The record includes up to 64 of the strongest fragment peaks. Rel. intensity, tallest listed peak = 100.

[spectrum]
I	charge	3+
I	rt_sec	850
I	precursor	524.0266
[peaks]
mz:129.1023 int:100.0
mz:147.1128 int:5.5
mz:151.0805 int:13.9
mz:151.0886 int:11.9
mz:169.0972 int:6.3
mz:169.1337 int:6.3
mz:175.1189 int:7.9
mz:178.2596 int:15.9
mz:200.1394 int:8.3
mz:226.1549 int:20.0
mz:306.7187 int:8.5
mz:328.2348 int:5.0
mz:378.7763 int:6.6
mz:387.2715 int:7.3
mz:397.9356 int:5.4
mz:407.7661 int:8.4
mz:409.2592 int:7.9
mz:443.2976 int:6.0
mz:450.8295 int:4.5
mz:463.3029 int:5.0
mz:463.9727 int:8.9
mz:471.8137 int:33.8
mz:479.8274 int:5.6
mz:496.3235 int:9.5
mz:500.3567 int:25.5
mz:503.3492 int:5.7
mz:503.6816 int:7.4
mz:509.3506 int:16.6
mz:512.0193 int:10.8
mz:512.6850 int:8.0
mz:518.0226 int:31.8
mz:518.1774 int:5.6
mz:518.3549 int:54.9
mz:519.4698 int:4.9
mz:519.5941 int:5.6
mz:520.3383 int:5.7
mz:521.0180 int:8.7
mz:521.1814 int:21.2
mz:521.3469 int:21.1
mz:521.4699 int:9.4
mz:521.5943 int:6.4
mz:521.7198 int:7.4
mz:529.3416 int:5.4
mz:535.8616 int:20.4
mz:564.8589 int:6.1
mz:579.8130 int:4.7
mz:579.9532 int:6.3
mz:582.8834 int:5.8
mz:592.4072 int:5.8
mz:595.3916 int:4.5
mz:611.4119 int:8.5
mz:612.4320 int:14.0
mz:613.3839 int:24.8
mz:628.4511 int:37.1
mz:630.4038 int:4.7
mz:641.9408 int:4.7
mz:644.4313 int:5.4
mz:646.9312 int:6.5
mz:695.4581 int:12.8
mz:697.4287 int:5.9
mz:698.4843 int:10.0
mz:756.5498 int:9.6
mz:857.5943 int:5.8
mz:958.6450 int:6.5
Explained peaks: {"y1+": 175.12, "y3+": 387.27, "y4+": 500.36, "y5+": 628.45, "y6+": 756.55, "y6++": 378.78, "y7+": 857.59, "y8+": 958.65, "y8++": 479.83, "b5+": 612.43, "b5++": 306.72, "b7++": 407.77, "b8++": 471.81, "b9++": 535.86, "b10++": 592.41, "b11++": 641.94, "b12++": 698.48, "b8-NH3++": 463.30, "precursor-H2O+++": 518.02, "precursor-NH3+++": 518.35, "internal KA": 200.14, "internal KKA": 328.23}
Suggested sequence: RKKAKTTKKIVLR (99%)
PTMs: none
Chemical formula: C70H136N24O16
Theoretical neutral mass: 1569.0566 Da
Precursor error: +0.9 ppm
Share of listed intensity explained: 41%
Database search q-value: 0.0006

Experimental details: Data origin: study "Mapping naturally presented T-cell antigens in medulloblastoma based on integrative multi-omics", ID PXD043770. organism=Homo sapiens. Sample details: material: brain tumor tissue; clinical group: medulloblastoma; extract: HLA class II immunoprecipitation (Tü39 and L243). The peptides were not produced by a protease digestion step. The mass spectrometer used was Orbitrap Fusion Lumos, with HCD as the fragmentation method.